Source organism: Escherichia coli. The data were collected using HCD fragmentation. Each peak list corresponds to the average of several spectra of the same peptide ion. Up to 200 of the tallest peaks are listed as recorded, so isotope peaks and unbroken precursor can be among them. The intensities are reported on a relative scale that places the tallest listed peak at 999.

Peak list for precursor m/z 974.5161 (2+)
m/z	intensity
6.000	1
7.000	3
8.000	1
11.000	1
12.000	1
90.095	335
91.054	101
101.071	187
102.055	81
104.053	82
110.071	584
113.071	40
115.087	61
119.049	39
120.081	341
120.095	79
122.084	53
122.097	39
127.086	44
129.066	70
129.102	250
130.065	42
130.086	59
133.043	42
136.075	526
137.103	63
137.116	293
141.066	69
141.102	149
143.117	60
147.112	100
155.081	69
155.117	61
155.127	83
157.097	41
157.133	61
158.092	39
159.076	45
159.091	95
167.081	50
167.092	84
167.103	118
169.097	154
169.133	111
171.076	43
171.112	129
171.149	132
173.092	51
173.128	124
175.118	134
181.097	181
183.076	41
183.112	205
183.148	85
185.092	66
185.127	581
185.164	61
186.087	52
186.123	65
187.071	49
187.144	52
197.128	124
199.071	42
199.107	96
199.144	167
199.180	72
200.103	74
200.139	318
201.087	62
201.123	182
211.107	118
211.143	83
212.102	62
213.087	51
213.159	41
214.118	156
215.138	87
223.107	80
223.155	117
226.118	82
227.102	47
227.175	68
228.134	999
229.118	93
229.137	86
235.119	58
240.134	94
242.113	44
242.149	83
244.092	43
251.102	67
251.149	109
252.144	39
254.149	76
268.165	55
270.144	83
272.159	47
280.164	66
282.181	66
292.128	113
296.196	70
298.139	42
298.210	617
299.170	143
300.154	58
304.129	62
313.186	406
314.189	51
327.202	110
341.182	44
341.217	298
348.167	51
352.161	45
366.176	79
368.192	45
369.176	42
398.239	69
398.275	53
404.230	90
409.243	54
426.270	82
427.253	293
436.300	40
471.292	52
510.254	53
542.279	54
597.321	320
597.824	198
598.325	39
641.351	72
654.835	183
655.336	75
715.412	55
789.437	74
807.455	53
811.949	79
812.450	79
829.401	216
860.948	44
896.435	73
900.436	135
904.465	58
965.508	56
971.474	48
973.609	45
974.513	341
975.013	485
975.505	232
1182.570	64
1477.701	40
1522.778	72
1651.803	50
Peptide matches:
1. LNLLADDSLADR[Label:13C(6)15N(4)]VDEIR[Label:13C(6)15N(4)]: 0.99
Formula: C69[13C]12H138N16[15N]8O30
Intensity explained: 34%
Taxon: Escherichia coli
Stretches of unproven order: L1-N2, L4-D6, S8-D11
Ions assigned: 185.127 [y1+], 298.210 [y2+], 427.253 [y3+], 542.279 [y4+], 641.351 [y5+], 807.455 [y6+], 597.321 [y10++], 654.835 [y11++], 860.948 [y15++], 228.134 [b2+], 341.217 [b3+], 409.243 [y3-H2O+], 904.465 [y7-H2O+], 1477.701 [y13-NH3+], 211.107 [b2-NH3+], 200.139 [a2+], 965.508 [p-H2O++], 974.513 [p++], 254.149 [int SLA-H2O], 272.159 [int SLA], 300.154 [int LAD], 510.254 [int R[Label:13C(6)15N(4)]VDE], 102.055 [Imm-E], 229.137 [b2+ isotope], 597.824 [y10++ isotope], 598.325 [y10++ 2nd isotope], 655.336 [y11++ isotope], 975.013 [p++ isotope], 975.505 [p++ 2nd isotope]